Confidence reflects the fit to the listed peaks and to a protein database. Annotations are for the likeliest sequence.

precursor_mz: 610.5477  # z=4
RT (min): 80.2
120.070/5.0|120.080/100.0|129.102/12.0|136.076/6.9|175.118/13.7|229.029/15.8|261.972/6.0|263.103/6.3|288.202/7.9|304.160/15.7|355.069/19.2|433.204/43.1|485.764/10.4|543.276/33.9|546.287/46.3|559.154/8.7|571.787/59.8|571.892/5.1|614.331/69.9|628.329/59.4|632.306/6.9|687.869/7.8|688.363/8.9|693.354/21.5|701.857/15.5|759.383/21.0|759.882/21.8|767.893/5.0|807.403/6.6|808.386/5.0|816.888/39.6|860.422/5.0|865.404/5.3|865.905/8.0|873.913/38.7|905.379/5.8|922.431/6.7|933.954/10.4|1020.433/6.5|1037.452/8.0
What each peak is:
| m/z | ion |
|---|---|
| 175.118 | y1 +R |
| 304.160 | y2 +E |
| 433.204 | y3 +E |
| 546.287 | y4 +I |
| 693.354 | y5 +F |
| 807.403 | y6 +N |
| 922.431 | y7 +D |
| 1037.452 | y8 +D |
| 485.764 | b8^2+ |
| 543.276 | b9^2+ +D |
| 571.787 | b10^2+ +G |
| 628.329 | b11^2+ +I |
| 701.857 | b12^2+ +F |
| 759.383 | b13^2+ +D |
| 816.888 | b14^2+ +D |
| 873.913 | b15^2+ +N |
| 1020.433 | y8-NH3 |
| 865.404 | b15-NH3^2+ |
| 263.103 | internal-FD |
| 120.080 | imm(F) |
| 759.882 | b13^2+ M+1 |
| 865.905 | b15-NH3^2+ M+1 |
Proposed sequence: RQLPFRGDDGIFDDNFIEER, 99%
Theoretical neutral mass: 2438.1615 Da
Precursor mass error: +0.1 ppm
Explained intensity: 74%
Bonds covered: 12 of 19
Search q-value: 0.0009
Source protein: Sorting nexin-3 (SNX3, O60493)
Taxon: Homo sapiens
Measured neutral mass: 2438.162 Da
Peptide ends: one end was not made by the enzyme
Order not shown by the fragments: R1-D8

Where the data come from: This one is from Homo sapiens. Sample details: material: frontal cortex; clinical group: Alzheimer's disease. Proteolysis: Lys-N. The spectra come from Orbitrap Eclipse, and fragmentation was by HCD.